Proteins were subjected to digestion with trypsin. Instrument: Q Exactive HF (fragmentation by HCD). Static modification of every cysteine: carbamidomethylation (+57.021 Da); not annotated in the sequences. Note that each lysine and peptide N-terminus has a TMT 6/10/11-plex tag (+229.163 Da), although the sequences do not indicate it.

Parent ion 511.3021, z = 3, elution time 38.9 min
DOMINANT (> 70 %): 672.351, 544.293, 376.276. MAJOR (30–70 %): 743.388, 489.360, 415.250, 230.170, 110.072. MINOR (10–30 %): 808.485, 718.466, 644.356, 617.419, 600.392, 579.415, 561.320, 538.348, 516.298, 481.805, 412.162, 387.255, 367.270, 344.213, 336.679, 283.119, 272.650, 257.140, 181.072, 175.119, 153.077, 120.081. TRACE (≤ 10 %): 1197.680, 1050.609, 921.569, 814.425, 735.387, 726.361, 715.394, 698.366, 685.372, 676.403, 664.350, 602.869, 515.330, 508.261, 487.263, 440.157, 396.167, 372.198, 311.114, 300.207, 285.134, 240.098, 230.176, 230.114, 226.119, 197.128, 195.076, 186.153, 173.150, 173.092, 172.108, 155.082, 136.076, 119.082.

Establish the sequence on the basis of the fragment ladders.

The uncharged mass of the precursor at m/z 511.3021 (3+) is 1530.884 Da.

The y series is read from the C-terminus and starts from water plus a proton (19.018):
y1 376.276: +357.258 = K(+229.16)
y2 489.360: +113.084 = L/I
y3 617.419: +128.059 = Q
y4 718.466: +101.047 = T
The last y ion falls 813.43 short of MH+, which corresponds to an unread stretch

Reading from the N-terminal end, the b series starts at a proton (1.007):
b1 344.213: +343.206 = N with the terminal +229.16
b2 415.250: +71.037 = A
b3 544.293: +129.043 = E
b4 672.351: +128.058 = Q
b5 743.388: +71.037 = A
b6 814.425: +71.037 = A

The match is the peptide NAEQAATQLK. Its calculated mass is 1530.877 Da. The steps do not tell L from I, so the letters chosen there are not shown by the ladders.

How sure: near certain
Peak annotations: y1 at 376.28, y2 at 489.36, y3 at 617.42, y4 at 718.47, b1 at 344.21, b2 at 415.25, b3 at 544.29, b4 at 672.35, b5 at 743.39, b6 at 814.43, y3-NH3 at 600.39, b5-NH3 at 726.36, a2 at 387.26, a3 at 516.30, a4 at 644.36, a5 at 715.39, internal-AT-H2O at 155.08, internal-AT at 173.09, internal-TQ at 230.11, intact tag at 230.17